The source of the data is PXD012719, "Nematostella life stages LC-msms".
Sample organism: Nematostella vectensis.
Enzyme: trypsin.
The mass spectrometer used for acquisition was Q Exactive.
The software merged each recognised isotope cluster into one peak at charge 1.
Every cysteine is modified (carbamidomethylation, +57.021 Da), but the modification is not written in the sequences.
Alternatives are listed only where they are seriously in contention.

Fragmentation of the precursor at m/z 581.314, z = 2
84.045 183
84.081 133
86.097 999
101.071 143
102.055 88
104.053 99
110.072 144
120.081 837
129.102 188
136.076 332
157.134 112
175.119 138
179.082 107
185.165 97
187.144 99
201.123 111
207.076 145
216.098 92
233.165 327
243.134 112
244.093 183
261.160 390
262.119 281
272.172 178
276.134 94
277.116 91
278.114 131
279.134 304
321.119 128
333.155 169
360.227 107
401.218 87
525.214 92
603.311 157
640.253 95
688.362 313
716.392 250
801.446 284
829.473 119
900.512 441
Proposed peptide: FNALLDLAER (almost certain)
Calculated mass: 1160.6190 Da | Matched intensity: 44% | Cleavages seen: 5 of 9 | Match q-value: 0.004 | Source protein: Uncharacterized protein (NEMVEDRAFT_v1g203270, A7RWN6) | Position in protein: 89-98 | Neutral mass: 1160.613 Da | Stretches of unproven order: F1-N2, D6-E9
What each peak is:
  86.10 imm. L/I
  120.08 imm. F
  900.51 y8
  262.12 b2
  716.39 y6
  84.05 imm. E-H2O
  333.16 b3
  603.31 y5
  175.12 y1
  829.47 y7
  102.06 imm. E